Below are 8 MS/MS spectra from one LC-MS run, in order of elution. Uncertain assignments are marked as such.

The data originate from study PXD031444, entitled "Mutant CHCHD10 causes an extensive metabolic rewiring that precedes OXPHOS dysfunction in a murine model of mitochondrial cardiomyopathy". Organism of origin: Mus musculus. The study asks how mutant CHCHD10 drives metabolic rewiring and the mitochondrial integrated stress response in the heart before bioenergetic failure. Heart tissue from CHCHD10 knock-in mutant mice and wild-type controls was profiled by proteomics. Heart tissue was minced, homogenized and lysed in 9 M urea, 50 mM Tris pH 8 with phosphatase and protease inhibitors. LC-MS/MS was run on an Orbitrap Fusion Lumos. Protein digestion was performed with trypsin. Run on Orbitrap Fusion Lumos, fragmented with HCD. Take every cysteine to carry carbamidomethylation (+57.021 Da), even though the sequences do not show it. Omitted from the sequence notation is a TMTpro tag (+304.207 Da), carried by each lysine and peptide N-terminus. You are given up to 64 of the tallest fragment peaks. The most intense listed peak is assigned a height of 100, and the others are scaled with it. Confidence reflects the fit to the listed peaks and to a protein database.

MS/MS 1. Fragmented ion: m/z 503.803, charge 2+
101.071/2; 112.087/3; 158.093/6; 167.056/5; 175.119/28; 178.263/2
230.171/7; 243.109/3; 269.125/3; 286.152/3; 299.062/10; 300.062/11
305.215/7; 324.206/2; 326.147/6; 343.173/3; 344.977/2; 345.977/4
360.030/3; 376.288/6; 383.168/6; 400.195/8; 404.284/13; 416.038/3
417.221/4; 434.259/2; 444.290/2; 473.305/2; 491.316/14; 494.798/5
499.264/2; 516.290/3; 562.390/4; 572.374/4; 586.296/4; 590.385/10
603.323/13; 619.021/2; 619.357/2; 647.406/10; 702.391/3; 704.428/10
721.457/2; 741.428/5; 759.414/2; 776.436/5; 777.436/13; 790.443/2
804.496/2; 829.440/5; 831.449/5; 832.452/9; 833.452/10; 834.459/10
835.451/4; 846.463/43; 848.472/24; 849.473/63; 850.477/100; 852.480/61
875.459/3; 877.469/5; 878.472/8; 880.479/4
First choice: VSVGGQR (prob. 0.99)
Share of listed intensity explained: 27%
Fragment assignments:
175.119,y1
491.316,b2
603.323,y6
404.284,b1
590.385,b3
647.406,b4
704.428,b5
400.195,y4-NH3
305.215,tag ion
158.093,y1-NH3
376.288,a1
494.798,parent-H2O^2
417.221,y4
572.374,b3-H2O
562.390,a3
586.296,y6-NH3
112.087,imm(R-NH3)
516.290,y5
286.152,y2-NH3
343.173,y3-NH3
243.109,int(GGQ)
499.264,y5-NH3
473.305,b2-H2O
101.071,imm(Q)

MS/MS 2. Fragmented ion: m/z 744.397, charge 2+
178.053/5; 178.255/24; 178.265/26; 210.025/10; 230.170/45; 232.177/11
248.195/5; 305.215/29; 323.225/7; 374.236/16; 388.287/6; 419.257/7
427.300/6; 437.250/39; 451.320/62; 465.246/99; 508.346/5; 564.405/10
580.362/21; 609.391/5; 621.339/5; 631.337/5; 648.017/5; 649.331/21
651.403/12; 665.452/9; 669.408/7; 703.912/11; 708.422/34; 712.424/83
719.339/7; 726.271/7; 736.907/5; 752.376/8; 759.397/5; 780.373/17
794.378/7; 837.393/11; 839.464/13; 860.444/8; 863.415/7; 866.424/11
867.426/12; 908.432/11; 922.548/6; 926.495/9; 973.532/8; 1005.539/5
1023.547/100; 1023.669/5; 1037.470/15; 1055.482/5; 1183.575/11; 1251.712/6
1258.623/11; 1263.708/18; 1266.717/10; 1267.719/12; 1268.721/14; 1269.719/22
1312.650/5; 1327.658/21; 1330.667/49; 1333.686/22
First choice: CPSMGAEK (prob. 0.99)
Share of listed intensity explained: 46%
From protein: Glycylpeptide N-tetradecanoyltransferase 1 (Nmt1, O70310)
Fragment assignments:
1023.547,y7
465.246,b1
451.320,y1
437.250,a1
708.422,y4
305.215,tag ion
580.362,y2
649.331,b3
780.373,b4
1037.470,b7
839.464,y5
651.403,y3
908.432,b6
837.393,b5
926.495,y6
752.376,a4
1005.539,y7-H2O
621.339,a3

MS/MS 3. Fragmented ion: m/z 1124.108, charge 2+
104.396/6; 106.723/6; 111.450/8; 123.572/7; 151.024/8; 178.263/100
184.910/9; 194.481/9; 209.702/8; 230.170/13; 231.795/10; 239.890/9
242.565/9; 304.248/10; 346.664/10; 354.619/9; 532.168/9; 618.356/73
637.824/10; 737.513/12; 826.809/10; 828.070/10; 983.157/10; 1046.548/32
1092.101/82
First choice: KMM(ox)ADEALDSGLVSR (prob. 0.35); alternatively KM(ox)MADEALDSGLVSR (prob. 0.25)
These differ only in where the modification sits.
Fragment assignments, assuming the first:
1092.101,parent-CH4SO^2
618.356,y6
1046.548,y10
737.513,b1

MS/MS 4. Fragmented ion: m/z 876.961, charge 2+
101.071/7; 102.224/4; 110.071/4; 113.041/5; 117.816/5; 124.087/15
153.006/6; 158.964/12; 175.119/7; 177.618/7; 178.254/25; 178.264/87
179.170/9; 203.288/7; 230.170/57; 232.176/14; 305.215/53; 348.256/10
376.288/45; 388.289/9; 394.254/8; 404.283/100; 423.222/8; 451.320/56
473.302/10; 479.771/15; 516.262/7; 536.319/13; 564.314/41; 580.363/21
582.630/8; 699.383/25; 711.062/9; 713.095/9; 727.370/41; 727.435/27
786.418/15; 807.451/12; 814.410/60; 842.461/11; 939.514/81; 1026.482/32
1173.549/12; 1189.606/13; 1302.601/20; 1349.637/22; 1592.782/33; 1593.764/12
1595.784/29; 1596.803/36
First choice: VCYSPDFEK (prob. 0.99)
Share of listed intensity explained: 59%
Fragment assignments:
404.283,b1
939.514,y5
814.410,b4
451.320,y1
305.215,tag ion
376.288,a1
564.314,b2
727.370,b3
1026.482,b6
727.435,y3
699.383,a3
1349.637,y8
580.363,y2
1302.601,b8
786.418,a4
536.319,a2
1189.606,y7
1173.549,b7
842.461,y4

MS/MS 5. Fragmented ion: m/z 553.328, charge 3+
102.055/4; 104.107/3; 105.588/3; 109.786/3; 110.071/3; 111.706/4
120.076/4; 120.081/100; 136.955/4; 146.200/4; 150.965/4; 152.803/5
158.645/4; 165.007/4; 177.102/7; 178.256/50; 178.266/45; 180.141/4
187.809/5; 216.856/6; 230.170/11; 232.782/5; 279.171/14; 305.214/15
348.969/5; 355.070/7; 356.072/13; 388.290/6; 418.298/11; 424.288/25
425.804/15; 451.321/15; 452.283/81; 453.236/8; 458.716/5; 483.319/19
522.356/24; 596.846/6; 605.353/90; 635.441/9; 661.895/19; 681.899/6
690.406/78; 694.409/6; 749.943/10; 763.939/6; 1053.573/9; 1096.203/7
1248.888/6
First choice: LKDEDLGFL (prob. 0.99)
Share of listed intensity explained: 47%
Fragment assignments:
120.081,imm(F)
605.353,b5^2
690.406,b7^2
661.895,b6^2
483.319,b3^2
305.214,tag ion
425.804,b2^2
279.171,y2
418.298,b1
681.899,b7-NH3^2
763.939,b8^2
102.055,imm(E)

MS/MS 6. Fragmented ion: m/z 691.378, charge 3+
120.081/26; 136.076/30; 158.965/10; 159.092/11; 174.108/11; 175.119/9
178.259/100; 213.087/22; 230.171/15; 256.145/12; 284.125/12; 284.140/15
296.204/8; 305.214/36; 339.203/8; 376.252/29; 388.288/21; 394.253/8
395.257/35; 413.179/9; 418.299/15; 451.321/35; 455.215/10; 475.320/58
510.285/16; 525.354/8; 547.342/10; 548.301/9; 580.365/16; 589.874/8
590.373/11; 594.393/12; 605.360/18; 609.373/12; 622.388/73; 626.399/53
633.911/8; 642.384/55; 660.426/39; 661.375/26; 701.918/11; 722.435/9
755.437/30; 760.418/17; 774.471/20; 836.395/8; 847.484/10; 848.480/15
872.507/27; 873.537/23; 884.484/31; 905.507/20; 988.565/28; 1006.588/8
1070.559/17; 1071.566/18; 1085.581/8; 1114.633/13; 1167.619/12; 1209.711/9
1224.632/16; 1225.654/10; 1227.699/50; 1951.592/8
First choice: AVFPEGPWEEPLQLR (prob. 0.99)
Share of listed intensity explained: 38%
From protein: Arf-GAP with Rho-GAP domain, ANK repeat and PH domain-containing protein 1 (Arap1, Q4LDD4)
Fragment assignments:
622.388,b3
475.320,b2
626.399,y5
305.214,tag ion
884.484,y7
755.437,y6
376.252,b1
120.081,imm(F)
905.507,b6
1071.566,y8 isotope
1070.559,y8
1224.632,y10
848.480,b5
609.373,y5-NH3
284.125,int(PEG)
1167.619,y9
594.393,a3
159.092,imm(W)
175.119,y1
413.179,int(PWE)
339.203,int(PLQ)

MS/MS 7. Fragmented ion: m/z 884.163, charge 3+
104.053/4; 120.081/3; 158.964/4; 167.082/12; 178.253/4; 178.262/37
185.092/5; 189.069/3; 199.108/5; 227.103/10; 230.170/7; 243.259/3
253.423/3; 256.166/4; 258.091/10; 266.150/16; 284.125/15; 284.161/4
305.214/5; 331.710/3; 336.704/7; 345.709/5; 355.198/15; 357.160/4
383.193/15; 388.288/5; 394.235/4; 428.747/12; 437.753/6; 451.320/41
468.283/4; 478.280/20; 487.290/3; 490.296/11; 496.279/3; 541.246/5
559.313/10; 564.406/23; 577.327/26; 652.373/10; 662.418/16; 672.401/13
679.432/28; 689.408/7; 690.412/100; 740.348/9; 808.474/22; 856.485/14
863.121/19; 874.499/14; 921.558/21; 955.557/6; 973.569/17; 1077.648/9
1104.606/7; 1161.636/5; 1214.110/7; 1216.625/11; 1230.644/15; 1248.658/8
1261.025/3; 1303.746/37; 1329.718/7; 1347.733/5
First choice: GQSLPSVMGSVPEGVLEDIK (prob. 0.99)
Share of listed intensity explained: 72%
From protein: Actin-related protein 10 (Actr10, Q9QZB7)
Fragment assignments:
690.412,b4
451.320,y1
1303.746,y9
679.432,y3
577.327,b3
564.406,y2
808.474,y4
921.558,y5
973.569,b7
266.150,int(PSV-H2O)
662.418,a4
1230.644,b10-H2O
284.125,int(PEG)
383.193,int(VPEG)
856.485,b6-H2O
874.499,b6
672.401,b4-H2O
167.082,int(PS-H2O)
490.296,b2
559.313,b3-H2O
652.373,y9^2
227.103,int(PE)
1077.648,y7
1248.658,b10
1104.606,b8
1329.718,b11-H2O
955.557,b7-H2O
305.214,tag ion
185.092,int(PS)
1161.636,b9
199.108,int(PE-CO)
1347.733,b11
284.161,int(PSV)
104.053,imm(M)
496.279,int(PEGVL)
331.710,y3-NH3^2
189.069,int(MG)

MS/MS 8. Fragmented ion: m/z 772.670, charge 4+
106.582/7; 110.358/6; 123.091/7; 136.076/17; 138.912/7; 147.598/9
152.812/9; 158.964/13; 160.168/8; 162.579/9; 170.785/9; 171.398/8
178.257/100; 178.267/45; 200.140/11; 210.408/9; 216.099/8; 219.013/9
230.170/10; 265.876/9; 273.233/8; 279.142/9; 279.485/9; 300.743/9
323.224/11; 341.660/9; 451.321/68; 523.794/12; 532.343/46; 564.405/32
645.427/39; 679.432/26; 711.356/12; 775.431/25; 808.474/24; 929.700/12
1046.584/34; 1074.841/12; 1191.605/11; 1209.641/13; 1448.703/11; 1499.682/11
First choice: AGVLSQADYLNLVQCETLEDLK (prob. 0.90)
Share of listed intensity explained: 41%
From protein: V-type proton ATPase subunit d 1 (Atp6v0d1, P51863)
Fragment assignments:
451.321,y1
532.343,b3
645.427,b4
1046.584,b8
564.405,y2
679.432,y3
808.474,y4
136.076,imm(Y)
1209.641,b9
216.099,int(SQ)